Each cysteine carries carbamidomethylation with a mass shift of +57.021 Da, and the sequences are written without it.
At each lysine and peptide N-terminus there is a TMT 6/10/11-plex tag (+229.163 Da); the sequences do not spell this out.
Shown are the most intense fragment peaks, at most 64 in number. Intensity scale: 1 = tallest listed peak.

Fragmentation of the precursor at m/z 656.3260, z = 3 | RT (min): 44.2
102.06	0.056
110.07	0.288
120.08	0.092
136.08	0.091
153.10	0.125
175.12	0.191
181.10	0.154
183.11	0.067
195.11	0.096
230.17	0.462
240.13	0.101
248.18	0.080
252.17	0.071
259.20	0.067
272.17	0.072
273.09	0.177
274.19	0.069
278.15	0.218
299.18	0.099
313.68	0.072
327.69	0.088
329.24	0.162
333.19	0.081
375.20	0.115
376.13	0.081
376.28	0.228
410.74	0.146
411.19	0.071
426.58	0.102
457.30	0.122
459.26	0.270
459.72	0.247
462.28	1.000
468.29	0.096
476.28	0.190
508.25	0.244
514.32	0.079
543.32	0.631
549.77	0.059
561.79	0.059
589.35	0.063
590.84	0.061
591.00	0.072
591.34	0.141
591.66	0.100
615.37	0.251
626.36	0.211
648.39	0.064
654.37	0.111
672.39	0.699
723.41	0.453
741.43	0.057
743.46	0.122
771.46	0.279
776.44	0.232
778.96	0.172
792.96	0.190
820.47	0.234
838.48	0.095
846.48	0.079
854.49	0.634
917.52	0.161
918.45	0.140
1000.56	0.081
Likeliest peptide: VQGTGVT(+79.97)PPPT(+79.97)PLGTR
Est. probability: 0.99
Alternative assignments: -
Mods: phosphorylation on T7 and phosphorylation on T11; Elemental formula: C77[13C]4H138N21[15N]O30P2; Calculated monoisotopic mass: 1965.9529 Da; Intensity explained: 51%; Backbone bonds with an ion: 11 of 15; Protein match: Pyridoxal-dependent decarboxylase domain-containing protein 1 (Pdxdc1, Q99K01); Neutral mass: 1965.956 Da; Order taken from the database: P9-T11, P12-L13, G14-T15
Peak assignments: 175.12 [y1], 195.11 [int. PP], 230.17 [tag ion], 313.68 [y6-98^2], 329.24 [b1], 333.19 [y3], 376.13 [int. T(+79.97)PP], 410.74 [y8-98^2], 457.30 [b2], 459.26 [y9-98^2], 508.25 [y9^2], 514.32 [b3], 543.32 [y5], 549.77 [y10-98^2], 615.37 [b4], 626.36 [y6-98], 672.39 [b5], 723.41 [y7-98], 743.46 [a6], 771.46 [b6], 820.47 [y8-98], 854.49 [b7-98], 917.52 [y9-98], 918.45 [y8]

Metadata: This one is from Mus musculus. Sample details: material: liver; extract: phosphopeptides (IMAC enrichment). Proteins were subjected to digestion with trypsin. Fragment spectra were generated by HCD and measured on Q Exactive Plus.